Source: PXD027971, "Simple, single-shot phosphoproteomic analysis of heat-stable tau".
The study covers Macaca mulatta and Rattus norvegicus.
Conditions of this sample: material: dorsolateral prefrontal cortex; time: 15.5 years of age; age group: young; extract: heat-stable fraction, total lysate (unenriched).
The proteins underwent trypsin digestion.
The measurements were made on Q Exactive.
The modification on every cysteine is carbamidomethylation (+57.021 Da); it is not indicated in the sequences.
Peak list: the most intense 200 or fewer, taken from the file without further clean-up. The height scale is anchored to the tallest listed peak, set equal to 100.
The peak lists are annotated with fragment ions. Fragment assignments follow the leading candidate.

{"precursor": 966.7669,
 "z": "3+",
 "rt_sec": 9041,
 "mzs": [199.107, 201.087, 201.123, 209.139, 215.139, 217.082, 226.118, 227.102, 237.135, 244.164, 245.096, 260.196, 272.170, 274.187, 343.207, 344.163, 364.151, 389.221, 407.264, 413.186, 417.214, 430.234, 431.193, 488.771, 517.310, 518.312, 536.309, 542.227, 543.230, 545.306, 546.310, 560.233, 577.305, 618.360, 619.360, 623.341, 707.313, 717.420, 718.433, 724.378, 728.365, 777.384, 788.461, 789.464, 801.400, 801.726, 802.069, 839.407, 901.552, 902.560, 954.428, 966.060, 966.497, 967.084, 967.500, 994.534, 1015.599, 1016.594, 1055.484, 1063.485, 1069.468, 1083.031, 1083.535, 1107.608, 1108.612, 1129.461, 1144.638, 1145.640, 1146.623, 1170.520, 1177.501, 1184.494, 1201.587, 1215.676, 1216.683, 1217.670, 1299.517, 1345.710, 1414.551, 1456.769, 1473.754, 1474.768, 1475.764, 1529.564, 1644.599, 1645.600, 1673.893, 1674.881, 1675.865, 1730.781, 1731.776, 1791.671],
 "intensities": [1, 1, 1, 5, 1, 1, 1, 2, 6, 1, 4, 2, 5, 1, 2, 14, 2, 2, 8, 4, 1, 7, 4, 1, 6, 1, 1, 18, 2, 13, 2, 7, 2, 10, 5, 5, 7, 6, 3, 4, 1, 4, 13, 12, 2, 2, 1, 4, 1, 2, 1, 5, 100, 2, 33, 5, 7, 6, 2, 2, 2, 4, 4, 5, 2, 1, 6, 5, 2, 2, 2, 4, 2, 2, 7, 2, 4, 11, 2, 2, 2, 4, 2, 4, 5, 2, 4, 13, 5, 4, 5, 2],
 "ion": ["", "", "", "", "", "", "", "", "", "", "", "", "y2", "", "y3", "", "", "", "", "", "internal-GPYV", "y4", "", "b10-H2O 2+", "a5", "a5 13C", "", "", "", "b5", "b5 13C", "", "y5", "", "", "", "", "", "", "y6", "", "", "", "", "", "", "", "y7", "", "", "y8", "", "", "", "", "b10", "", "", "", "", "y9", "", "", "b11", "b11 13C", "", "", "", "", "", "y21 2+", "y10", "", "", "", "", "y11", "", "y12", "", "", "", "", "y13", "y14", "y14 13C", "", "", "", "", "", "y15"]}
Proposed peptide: KGPYVPPPTGLFDDDDDDDDFFSAPR
Confidence: 0.99
Other candidates: n/a
Formula: C130H180N30O46; Calculated mass: 2897.2668 Da; Matched intensity: 18%; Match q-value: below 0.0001; Neutral mass: 2897.279 Da; Residues whose order the peaks leave open: K1-V5, P6-G10, P25-R26